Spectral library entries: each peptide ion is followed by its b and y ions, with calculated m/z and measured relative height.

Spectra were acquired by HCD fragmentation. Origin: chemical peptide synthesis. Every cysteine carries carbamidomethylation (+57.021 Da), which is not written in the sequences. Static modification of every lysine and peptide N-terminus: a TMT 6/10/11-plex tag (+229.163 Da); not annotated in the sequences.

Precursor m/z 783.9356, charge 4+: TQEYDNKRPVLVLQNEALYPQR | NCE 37
175.12 [53] "y1+"
331.22 [13] "b1+"
400.23 [80] "y3+"
459.28 [13] "b2+"
498.61 [13] "b8+++"
563.29 [67] "y4+"
563.98 [7] "b10+++"
588.32 [20] "b3+"
601.68 [40] "b11+++"
634.70 [47] "b12+++"
669.36 [7] "b7++"
672.39 [47] "b13+++"
676.38 [67] "y5+"
715.08 [53] "b14+++"
747.41 [100] "y6+"
753.10 [47] "b15+++"
756.44 [33] "y17+++"
796.11 [73] "b16+++"
819.79 [47] "b17+++"
820.46 [27] "y14++"
845.47 [13] "b10++"
857.48 [7] "b18+++"
866.41 [47] "b5+"
876.46 [40] "y7+"
902.01 [33] "b11++"
951.55 [33] "b12++"
986.87 [20] "b21+++"
990.50 [53] "y8+"
1008.09 [33] "b13++"
1072.12 [13] "b14++"
1118.56 [20] "y9+"
1129.14 [13] "b15++"
1193.66 [13] "b16++"
1229.18 [13] "b17++"
1231.64 [13] "y10+"
1337.71 [7] "b7+"

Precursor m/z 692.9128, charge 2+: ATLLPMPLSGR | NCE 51
175.12 [67] "y1+"
232.14 [10] "y2+"
301.21 [65] "b1+"
319.17 [11] "y3+"
402.26 [100] "b2+"
432.26 [3] "y4+"
515.34 [91] "b3+"
529.31 [19] "y5+"
628.42 [69] "b4+"
660.35 [5] "y6+"
725.48 [7] "b5+"
757.40 [14] "y7+"
856.52 [6] "b6+"
870.49 [3] "y8+"

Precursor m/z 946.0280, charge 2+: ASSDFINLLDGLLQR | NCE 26
586.37 [100] "y5+"
590.30 [40] "b4+"
1301.76 [20] "y11+"
1305.69 [60] "b10+"

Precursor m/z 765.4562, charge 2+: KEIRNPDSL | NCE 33
431.21 [3] "y4+"
493.33 [10] "b4++"
545.26 [1] "y5+"
550.35 [17] "b5++"
587.43 [4] "b1+"
598.88 [3] "b6++"
656.39 [100] "b7++"
699.91 [7] "b8++"
701.36 [3] "y6+"
716.47 [16] "b2+"
814.44 [15] "y7+"
829.55 [2] "b3+"
943.48 [2] "y8+"

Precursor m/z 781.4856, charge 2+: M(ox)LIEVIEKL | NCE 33
377.21 [92] "b1+"
489.36 [100] "y2+"
490.29 [66] "b2+"
603.37 [71] "b3+"
618.40 [85] "y3+"
715.94 [98] "b8++"
731.49 [93] "y4+"
732.42 [48] "b4+"
830.55 [75] "y5+"
831.48 [33] "b5+"
944.57 [23] "b6+"
959.60 [99] "y6+"
1072.68 [63] "y7+"
1185.77 [64] "y8+"

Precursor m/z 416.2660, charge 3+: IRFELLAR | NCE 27
175.12 [64] "y1+"
236.67 [6] "y4++"
246.16 [33] "y2+"
250.18 [45] "b2++"
323.72 [7] "b3++"
343.25 [15] "b1+"
359.24 [85] "y3+"
388.24 [74] "b4++"
444.78 [49] "b5++"
472.32 [91] "y4+"
501.32 [94] "b6++"
536.84 [100] "b7++"
601.37 [22] "y5+"
748.44 [16] "y6+"
888.55 [5] "b5+"

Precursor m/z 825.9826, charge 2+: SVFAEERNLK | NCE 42
317.20 [100] "b1+"
376.28 [100] "y1+"
416.27 [65] "b2+"
489.36 [33] "y2+"
524.78 [11] "b7++"
563.34 [54] "b3+"
603.40 [24] "y3+"
634.38 [41] "b4+"
759.50 [20] "y4+"
763.42 [35] "b5+"
888.55 [23] "y5+"
892.46 [25] "b6+"
1088.63 [17] "y7+"
1235.69 [21] "y8+"
1334.76 [10] "y9+"

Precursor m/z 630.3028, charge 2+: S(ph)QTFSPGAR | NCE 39
175.12 [100] "y1+"
244.13 [2] "y5++"
246.16 [6] "y2+"
303.18 [5] "y3+"
397.17 [21] "b1+"
400.23 [64] "y4+"
487.26 [29] "y5+"
525.23 [2] "b2+"
626.27 [3] "b3+"
634.33 [22] "y6+"
735.38 [21] "y7+"
773.34 [1] "b4+"
860.38 [2] "b5+"
863.44 [18] "y8+"
1014.45 [2] "b7+"

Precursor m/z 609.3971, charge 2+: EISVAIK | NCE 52
359.21 [100] "b1+"
376.28 [29] "y1+"
472.30 [29] "b2+"
489.36 [8] "y2+"
559.33 [46] "b3+"
560.40 [8] "y3+"
658.40 [10] "b4+"
659.47 [1] "y4+"
729.43 [5] "b5+"
746.50 [2] "y5+"

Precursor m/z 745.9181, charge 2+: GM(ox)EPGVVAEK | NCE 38
287.19 [25] "b1+"
376.28 [69] "y1+"
434.23 [8] "b2+"
464.79 [5] "y7++"
505.32 [35] "y2+"
563.27 [28] "b3+"
576.36 [58] "y3+"
675.42 [46] "y4+"
717.34 [4] "b5+"
774.49 [13] "y5+"
816.41 [11] "b6+"
831.51 [11] "y6+"
915.48 [8] "b7+"
928.57 [100] "y7+"
986.52 [3] "b8+"
1057.61 [12] "y8+"
1115.56 [4] "b9+"